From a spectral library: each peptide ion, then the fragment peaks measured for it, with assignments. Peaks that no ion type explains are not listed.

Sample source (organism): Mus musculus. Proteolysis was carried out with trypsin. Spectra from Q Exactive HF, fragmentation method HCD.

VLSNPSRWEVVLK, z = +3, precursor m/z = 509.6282
102.055: 0.16 = imm. E
129.102: 0.69 = y1-H2O
130.086: 0.71 = y1-NH3
147.113: 1.00 = y1
185.165: 0.72 = a2
213.160: 0.20 = b2
242.186: 0.07 = y2-H2O
260.197: 0.46 = y2
557.325: 0.18 = y9 2+
657.861: 0.62 = y11 2+
714.402: 0.26 = y12 2+
1168.610: 0.17 = b10
How sure: 99%

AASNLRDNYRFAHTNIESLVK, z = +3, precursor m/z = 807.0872
129.102: 0.54 = y1-H2O
130.086: 0.57 = y1-NH3
147.113: 1.00 = y1
228.170: 0.09 = y2-H2O
246.181: 0.65 = y2
359.263: 0.07 = y3
446.297: 0.23 = y4
581.290: 0.09 = b10 2+
728.369: 0.24 = b7
758.869: 0.12 = b13 2+
801.079: 0.21 = p-H2O 3+
801.415: 0.65 = p-NH3 3+
809.396: 0.06 = b14 2+
846.450: 0.15 = y14 2+
866.415: 0.19 = b15 2+
922.960: 0.08 = b16 2+
973.488: 0.07 = y16-NH3 2+
978.972: 0.06 = b17-NH3 2+
987.482: 0.44 = b17 2+
1021.995: 0.46 = b18-H2O 2+
1030.997: 0.46 = b18 2+
1078.529: 0.09 = b19-H2O 2+
1079.037: 0.16 = b19-H2O 2+ M+1
1087.541: 0.83 = b19 2+
1128.568: 0.06 = b20-NH3 2+
1137.079: 0.68 = b20 2+
How sure: 99%

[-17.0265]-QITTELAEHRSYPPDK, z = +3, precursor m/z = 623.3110
101.071: 0.21 = imm. Q
102.055: 0.15 = imm. E
110.072: 0.33 = imm. H
129.102: 0.66 = y1-H2O
130.086: 0.55 = y1-NH3
136.075: 0.31 = imm. Y
147.113: 0.80 = y1
175.106: 0.21 = internal TT-CO
185.092: 0.29 = internal PD-CO
197.128: 0.78 = a2
203.103: 0.26 = internal TT
213.087: 0.17 = internal PD
215.139: 0.17 = internal IT
225.123: 0.17 = b2
231.096: 0.25 = internal TE
267.108: 0.20 = internal EH
310.140: 0.20 = internal PPD
326.171: 0.36 = b3
359.193: 0.19 = y3
409.209: 0.50 = b4-H2O
456.244: 0.76 = y4
500.253: 0.24 = y8 2+
538.252: 0.17 = b5-H2O
564.775: 0.16 = y9 2+
565.276: 0.20 = y9 2+ M+1
600.293: 0.81 = y10 2+
656.835: 1.00 = y11 2+
712.352: 0.28 = y12-H2O 2+
721.357: 0.80 = y12 2+
771.880: 0.64 = y13 2+
822.406: 0.25 = y14 2+
How sure: 99%

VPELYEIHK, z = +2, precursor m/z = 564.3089
102.055: 0.05 = imm. E
110.072: 0.53 = imm. H
129.102: 0.46 = y1-H2O
130.086: 0.26 = y1-NH3
136.076: 1.00 = imm. Y
147.113: 0.34 = y1
169.134: 0.09 = a2
197.128: 0.10 = b2
266.161: 0.06 = y2-H2O
284.172: 0.12 = y2
340.186: 0.07 = internal PEL
397.256: 0.05 = y3
505.767: 0.05 = y8-H2O 2+
514.774: 0.53 = y8 2+
632.293: 0.05 = internal PELYE
689.362: 0.15 = y5
802.445: 0.19 = y6
913.480: 0.07 = y7-H2O
931.492: 0.19 = y7
963.495: 0.06 = b8-H2O
1028.545: 0.08 = y8
How sure: 99%